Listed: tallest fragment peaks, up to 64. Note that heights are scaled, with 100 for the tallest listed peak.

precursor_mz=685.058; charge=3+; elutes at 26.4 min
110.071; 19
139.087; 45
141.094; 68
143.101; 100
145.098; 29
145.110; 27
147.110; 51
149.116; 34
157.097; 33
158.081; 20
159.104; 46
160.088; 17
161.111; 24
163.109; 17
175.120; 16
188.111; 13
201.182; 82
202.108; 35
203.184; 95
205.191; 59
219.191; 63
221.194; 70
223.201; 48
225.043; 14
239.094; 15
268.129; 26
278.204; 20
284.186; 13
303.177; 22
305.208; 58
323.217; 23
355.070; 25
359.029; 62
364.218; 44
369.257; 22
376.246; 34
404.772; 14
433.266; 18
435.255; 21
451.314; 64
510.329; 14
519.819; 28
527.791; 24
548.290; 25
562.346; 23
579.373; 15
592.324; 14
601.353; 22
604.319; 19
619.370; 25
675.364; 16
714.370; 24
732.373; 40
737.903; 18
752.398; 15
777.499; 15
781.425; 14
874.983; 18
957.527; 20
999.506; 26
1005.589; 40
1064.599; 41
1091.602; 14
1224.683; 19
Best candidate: (itraq8)-K(itraq8)ATEYASDQK(itraq8)
Match probability: 0.90
Next best: none
PTMs: an iTRAQ 8-plex tag on the N-terminus, an iTRAQ 8-plex tag on K1 and an iTRAQ 8-plex tag on K10
Matched intensity: 14%
Bonds covered: 7 of 9
Residues the ladder does not order: T3-E4, S7-D8
Explained peaks: 305.21 whole tag, 369.26 b1++, 404.77 b2++, 451.31 y1+, 519.82 b4++, 562.35 y2-NH3+, 579.37 y2+, 601.35 b5++, 737.90 b8++, 781.43 y4+

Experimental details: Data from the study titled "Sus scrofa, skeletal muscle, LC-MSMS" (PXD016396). Source organism: Sus scrofa domesticus. Sample details: run type: fraction series; strain: Duroc x Landrace x Large White crossbred; material: longissimus dorsi skeletal muscle; multiplexed diets: control (1.31% lysine), lysine deficiency (0.83% lysine), lysine rescue, pooled reference; fraction: 8. Protease: trypsin. The instrument in this experiment was Orbitrap Fusion; ions were fragmented by HCD.